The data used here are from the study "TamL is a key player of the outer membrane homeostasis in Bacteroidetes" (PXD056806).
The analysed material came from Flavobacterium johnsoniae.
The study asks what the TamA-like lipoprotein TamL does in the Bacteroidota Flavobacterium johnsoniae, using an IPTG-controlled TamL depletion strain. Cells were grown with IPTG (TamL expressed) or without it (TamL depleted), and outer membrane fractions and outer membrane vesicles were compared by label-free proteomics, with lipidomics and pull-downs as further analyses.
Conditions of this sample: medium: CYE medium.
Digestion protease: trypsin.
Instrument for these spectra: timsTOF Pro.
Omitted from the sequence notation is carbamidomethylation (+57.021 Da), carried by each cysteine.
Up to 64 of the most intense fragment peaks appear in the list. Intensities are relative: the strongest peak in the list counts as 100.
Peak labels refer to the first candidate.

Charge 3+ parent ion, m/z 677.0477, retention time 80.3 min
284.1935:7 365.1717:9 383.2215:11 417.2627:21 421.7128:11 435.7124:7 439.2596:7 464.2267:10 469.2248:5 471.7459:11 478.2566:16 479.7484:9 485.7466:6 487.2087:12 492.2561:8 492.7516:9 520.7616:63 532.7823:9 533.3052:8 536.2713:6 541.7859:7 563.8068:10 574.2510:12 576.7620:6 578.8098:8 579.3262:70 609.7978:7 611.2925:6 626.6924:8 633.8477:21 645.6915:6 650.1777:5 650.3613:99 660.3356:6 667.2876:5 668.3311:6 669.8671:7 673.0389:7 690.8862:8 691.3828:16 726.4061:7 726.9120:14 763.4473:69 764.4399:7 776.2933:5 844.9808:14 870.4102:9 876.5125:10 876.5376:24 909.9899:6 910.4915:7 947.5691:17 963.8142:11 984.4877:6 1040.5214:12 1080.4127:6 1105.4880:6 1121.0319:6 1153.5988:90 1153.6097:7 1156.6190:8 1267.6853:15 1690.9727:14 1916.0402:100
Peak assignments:
| m/z | ion |
|---|---|
| 579.3262 | y4 |
| 650.3613 | y5 +A |
| 763.4473 | y6 +I |
| 876.5376 | y7 +L |
| 947.5691 | y8 +A |
| 909.9899 | y15^2 |
| 1916.0402 | y16 +P |
| 870.4102 | b7 |
| 435.7124 | b7^2 |
| 492.2561 | b8^2 +I |
| 541.7859 | b9^2 +V |
| 1153.5988 | b10 +A |
| 633.8477 | b11^2 +L |
| 532.7823 | b9-H2O^2 |
| 910.4915 | y15^2 M+1 |
Call: IPMNEREIVALIAYIQR (confidence 99%)
Modified residues: none
Calculated mass: 2028.1190 Da
Precursor mass error: +1.1 ppm
Explained intensity: 52%
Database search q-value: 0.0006
Neutral mass: 2028.121 Da
Peptide ends: one end was not made by the enzyme